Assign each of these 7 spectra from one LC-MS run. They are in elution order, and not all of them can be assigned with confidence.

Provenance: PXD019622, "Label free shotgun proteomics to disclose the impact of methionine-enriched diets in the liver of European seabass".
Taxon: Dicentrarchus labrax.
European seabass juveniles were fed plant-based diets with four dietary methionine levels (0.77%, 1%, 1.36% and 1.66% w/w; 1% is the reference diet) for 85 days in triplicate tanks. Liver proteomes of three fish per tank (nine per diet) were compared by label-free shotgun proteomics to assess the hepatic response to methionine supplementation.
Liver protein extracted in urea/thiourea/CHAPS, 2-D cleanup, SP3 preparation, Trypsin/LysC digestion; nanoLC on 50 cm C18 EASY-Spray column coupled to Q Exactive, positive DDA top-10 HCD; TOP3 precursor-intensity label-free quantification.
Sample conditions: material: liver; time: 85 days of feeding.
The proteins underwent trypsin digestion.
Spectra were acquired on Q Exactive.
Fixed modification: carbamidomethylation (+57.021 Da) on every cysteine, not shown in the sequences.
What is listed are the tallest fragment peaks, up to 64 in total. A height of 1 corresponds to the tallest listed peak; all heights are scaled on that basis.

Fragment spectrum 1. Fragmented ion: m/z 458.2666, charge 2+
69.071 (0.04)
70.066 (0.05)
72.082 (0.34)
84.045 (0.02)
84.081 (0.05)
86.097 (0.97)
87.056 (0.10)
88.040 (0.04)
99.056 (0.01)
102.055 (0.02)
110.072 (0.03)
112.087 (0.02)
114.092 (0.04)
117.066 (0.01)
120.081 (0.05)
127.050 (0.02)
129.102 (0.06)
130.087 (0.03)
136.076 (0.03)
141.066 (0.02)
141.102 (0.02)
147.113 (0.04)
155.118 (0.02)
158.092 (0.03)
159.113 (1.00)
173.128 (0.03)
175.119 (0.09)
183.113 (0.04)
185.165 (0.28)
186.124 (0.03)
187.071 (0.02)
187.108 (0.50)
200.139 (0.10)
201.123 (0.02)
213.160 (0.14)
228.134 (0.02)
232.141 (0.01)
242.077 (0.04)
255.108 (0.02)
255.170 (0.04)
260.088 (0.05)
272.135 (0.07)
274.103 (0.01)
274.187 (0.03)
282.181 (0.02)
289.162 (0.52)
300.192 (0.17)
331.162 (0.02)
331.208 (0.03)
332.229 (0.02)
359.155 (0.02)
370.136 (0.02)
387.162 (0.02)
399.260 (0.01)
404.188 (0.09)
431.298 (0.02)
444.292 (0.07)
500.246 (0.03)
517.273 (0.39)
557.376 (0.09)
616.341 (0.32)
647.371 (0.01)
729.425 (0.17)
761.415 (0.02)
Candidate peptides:
1. SVIVLDNR (secure, 99%)
Mass error: +0.1 ppm
Intensity explained: 80%
Order not fixed by the main ion series: S1-V2
Labelled peaks: V immonium = 72.08 | L/I immonium = 86.10 | N immonium = 87.06 | D immonium = 88.04 | R-NH3 immonium = 112.09 | y1-NH3 = 158.09 | a2 = 159.11 | y1 = 175.12 | int. VI-CO = 185.17 | b2 = 187.11 | int. VI = 213.16 | y2-NH3 = 272.14 | b3-H2O = 282.18 | y2 = 289.16 | b3 = 300.19 | y3-NH3 = 387.16 | b4 = 399.26 | y3 = 404.19 | y4-NH3 = 500.25 | y4 = 517.27 | y5 = 616.34 | y6 = 729.43

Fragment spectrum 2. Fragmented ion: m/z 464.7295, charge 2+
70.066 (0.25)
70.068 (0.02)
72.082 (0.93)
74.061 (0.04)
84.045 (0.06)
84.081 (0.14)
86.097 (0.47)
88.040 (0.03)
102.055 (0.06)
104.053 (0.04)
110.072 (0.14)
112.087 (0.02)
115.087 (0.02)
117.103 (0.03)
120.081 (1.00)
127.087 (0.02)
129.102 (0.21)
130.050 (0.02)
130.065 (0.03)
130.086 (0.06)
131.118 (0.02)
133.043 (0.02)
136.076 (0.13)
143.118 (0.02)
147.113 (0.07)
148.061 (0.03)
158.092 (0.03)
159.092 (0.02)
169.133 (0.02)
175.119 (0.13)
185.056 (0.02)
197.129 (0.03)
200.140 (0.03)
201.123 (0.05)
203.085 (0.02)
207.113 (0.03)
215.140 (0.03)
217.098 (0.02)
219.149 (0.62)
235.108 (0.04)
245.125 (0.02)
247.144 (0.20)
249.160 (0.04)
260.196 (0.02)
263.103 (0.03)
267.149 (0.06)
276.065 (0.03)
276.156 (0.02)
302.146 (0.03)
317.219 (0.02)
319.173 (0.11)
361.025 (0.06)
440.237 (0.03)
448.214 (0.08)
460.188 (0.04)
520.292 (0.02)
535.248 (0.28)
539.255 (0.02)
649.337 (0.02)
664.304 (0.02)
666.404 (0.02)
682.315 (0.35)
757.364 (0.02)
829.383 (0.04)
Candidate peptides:
1. VFFSEGSR (secure, 99%)
Mass error: -0.6 ppm
Intensity explained: 62%
Order not fixed by the main ion series: G6-S7
Labelled peaks: V immonium = 72.08 | E-H2O immonium = 84.05 | E immonium = 102.06 | R-NH3 immonium = 112.09 | F immonium = 120.08 | y1-NH3 = 158.09 | y1 = 175.12 | int. FS-CO = 207.11 | int. FS-H2O = 217.10 | a2 = 219.15 | int. FS = 235.11 | y2-NH3 = 245.13 | b2 = 247.14 | y3-NH3 = 302.15 | y3 = 319.17 | y4 = 448.21 | y5 = 535.25 | y6-H2O = 664.30 | y6 = 682.32 | y7 = 829.38

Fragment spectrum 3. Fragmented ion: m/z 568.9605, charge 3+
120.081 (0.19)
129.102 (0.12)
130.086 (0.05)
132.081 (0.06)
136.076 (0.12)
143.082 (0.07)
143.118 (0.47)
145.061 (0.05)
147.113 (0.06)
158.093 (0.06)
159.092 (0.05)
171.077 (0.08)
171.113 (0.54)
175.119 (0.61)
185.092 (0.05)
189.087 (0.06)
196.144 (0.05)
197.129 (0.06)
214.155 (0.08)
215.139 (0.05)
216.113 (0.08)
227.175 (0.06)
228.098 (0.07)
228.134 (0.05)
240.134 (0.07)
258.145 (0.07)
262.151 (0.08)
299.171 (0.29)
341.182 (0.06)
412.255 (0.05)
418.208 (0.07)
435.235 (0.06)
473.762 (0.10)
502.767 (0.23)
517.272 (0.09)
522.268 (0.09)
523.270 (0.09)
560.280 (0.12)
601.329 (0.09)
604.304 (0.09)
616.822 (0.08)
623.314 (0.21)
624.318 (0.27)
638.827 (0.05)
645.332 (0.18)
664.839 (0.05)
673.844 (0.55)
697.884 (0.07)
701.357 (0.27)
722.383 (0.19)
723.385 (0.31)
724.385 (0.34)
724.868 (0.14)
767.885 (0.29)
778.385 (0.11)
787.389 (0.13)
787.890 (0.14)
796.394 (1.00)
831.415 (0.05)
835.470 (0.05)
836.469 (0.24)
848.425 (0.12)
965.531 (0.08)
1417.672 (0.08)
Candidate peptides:
1. IGSTGGLDRFPSGGLDR (secure, 99%)
Mass error: +0.3 ppm
Intensity explained: 55%
Order not fixed by the main ion series: D8-R9, F10-P11, G14-D16
Labelled peaks: F immonium = 120.08 | a2 = 143.12 | int. GS = 145.06 | y1-NH3 = 158.09 | int. ST-H2O = 171.08 | b2 = 171.11 | y1 = 175.12 | int. PS = 185.09 | int. ST = 189.09 | int. GGL = 228.13 | b3-H2O = 240.13 | b3 = 258.15 | b4-H2O = 341.18 | y5 = 517.27 | y10(2+) = 560.28 | y6 = 604.30 | y11(2+) = 616.82 | b13(2+) = 623.31 | y12(2+) = 645.33 | y13-H2O(2+) = 664.84 | y13(2+) = 673.84 | y15(2+) = 767.89 | y16-H2O(2+) = 787.39 | y16-H2O(2+) M+1 = 787.89 | y16(2+) = 796.39 | y8 = 848.43

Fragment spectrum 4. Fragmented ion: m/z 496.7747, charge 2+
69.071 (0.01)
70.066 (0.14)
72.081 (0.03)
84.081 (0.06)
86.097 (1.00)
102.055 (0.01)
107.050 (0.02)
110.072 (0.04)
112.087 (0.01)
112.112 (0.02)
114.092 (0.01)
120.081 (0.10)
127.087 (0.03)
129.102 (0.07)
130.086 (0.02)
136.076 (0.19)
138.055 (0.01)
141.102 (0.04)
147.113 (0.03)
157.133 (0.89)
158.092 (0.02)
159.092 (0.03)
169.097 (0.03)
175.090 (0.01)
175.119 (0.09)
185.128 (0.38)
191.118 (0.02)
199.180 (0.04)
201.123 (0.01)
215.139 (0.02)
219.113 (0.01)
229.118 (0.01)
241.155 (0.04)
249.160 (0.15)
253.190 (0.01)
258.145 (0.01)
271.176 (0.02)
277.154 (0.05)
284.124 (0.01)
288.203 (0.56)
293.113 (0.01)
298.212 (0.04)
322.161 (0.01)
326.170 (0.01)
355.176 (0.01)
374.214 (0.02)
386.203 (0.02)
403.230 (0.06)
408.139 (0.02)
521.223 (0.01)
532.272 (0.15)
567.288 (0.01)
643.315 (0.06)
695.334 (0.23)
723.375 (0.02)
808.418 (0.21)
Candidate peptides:
1. AILYEDLR (secure, 99%)
Mass error: +1.0 ppm
Intensity explained: 81%
Order not fixed by the main ion series: A1-I2
Labelled peaks: L/I immonium = 86.10 | E immonium = 102.06 | R-NH3 immonium = 112.09 | Y immonium = 136.08 | a2 = 157.13 | y1-NH3 = 158.09 | y1 = 175.12 | b2 = 185.13 | int. DL-CO = 201.12 | int. DL = 229.12 | int. LY-CO = 249.16 | y2-NH3 = 271.18 | int. LY = 277.15 | y2 = 288.20 | int. YE = 293.11 | b3 = 298.21 | y3-NH3 = 386.20 | y3 = 403.23 | int. YED = 408.14 | int. LYED = 521.22 | y4 = 532.27 | y5 = 695.33 | y6 = 808.42

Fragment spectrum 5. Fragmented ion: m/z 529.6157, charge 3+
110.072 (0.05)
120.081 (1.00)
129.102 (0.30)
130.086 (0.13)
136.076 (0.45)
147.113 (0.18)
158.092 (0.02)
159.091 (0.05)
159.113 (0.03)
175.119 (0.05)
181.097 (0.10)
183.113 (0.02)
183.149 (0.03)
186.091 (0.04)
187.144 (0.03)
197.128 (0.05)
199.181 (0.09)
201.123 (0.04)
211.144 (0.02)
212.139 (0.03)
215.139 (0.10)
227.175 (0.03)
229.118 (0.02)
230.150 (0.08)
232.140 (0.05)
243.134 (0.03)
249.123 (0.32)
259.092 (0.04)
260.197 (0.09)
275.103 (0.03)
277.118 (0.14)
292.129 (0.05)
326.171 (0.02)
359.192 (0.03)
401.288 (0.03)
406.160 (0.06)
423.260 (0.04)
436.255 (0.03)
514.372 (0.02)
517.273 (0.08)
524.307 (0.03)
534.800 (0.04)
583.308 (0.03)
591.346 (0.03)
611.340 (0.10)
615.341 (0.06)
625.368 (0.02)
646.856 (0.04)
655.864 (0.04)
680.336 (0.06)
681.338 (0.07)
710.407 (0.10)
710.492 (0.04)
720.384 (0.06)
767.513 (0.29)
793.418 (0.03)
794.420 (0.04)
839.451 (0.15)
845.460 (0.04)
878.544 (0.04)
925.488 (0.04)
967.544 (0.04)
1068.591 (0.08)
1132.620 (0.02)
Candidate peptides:
1. FEEITKEVSTYIK (secure, 99%)
Mass error: +0.8 ppm
Intensity explained: 70%
Order not fixed by the main ion series: none
Labelled peaks: F immonium = 120.08 | y1-H2O = 129.10 | y1-NH3 = 130.09 | Y immonium = 136.08 | y1 = 147.11 | int. IT-CO = 187.14 | int. IT-H2O = 197.13 | int. EV-CO = 201.12 | int. TK-H2O = 212.14 | int. IT = 215.14 | int. EV = 229.12 | int. TK = 230.15 | int. EI = 243.13 | a2 = 249.12 | int. EE = 259.09 | y2 = 260.20 | b2 = 277.12 | int. TKE = 359.19 | b3 = 406.16 | y3 = 423.26 | y4 = 524.31 | y9(2+) = 534.80 | y10(2+) = 591.35 | y5 = 611.34 | y11-H2O(2+) = 646.86 | y11(2+) = 655.86 | y6 = 710.41 | y12(2+) = 720.38 | y7 = 839.45 | y8 = 967.54 | y9 = 1068.59

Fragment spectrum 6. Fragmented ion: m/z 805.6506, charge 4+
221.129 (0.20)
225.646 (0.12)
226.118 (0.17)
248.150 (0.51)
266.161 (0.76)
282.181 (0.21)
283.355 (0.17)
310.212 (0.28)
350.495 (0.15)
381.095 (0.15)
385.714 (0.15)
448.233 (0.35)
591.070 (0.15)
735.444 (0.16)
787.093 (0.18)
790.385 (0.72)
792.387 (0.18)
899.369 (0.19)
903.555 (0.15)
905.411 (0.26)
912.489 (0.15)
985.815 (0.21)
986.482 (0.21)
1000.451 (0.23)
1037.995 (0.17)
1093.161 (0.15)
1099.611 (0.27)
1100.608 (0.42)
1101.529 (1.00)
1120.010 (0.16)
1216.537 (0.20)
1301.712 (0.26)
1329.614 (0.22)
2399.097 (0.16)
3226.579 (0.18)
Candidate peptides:
1. HKPVLFFLTHGESSAGLCHPVDGIGDICR (uncertain, 60%)
2. another sequence or form (uncertain, 40%)
Labelled peaks: b2-H2O = 248.15 | b2 = 266.16 | int. PVL = 310.21 | y3 = 448.23 | y7 = 790.39 | y8 = 905.41 | y19(2+) = 1000.45 | y10 = 1101.53

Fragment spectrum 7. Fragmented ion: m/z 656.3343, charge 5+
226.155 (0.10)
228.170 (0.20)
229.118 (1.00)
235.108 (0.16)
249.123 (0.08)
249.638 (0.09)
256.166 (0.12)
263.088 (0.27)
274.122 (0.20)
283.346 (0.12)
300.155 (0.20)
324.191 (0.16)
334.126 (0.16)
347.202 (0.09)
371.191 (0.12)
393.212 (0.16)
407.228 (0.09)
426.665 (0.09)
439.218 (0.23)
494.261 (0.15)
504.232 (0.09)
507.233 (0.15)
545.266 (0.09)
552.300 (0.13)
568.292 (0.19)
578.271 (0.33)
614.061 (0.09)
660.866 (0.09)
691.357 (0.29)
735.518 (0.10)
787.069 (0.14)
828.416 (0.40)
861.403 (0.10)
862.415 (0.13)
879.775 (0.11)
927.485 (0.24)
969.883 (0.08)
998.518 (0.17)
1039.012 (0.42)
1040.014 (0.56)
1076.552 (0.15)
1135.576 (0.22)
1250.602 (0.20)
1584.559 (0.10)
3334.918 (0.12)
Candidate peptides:
1. EVLDIAAMMVKPGVTTEEIDHAVHLACTAR (probable, 90%)
Mass error: +1.4 ppm
Intensity explained: 67%
Order not fixed by the main ion series: E1-V2, L3-A6, A7-K11, P12-I19, T28-R30
Labelled peaks: int. KP = 226.16 | int. VK = 228.17 | b2 = 229.12 | int. IAA = 256.17 | int. MM = 263.09 | int. AAM = 274.12 | int. DIA = 300.16 | b3-H2O = 324.19 | int. AMM = 334.13 | y3 = 347.20 | int. DIAA = 371.19 | b4-H2O = 439.22 | y4 = 507.23 | b5-H2O = 552.30 | y10(2+) = 568.29 | y5 = 578.27 | y6 = 691.36 | y7 = 828.42 | y24(3+) = 879.78 | y8 = 927.49 | y9 = 998.52 | y19(2+) = 1039.01 | y10 = 1135.58 | y11 = 1250.60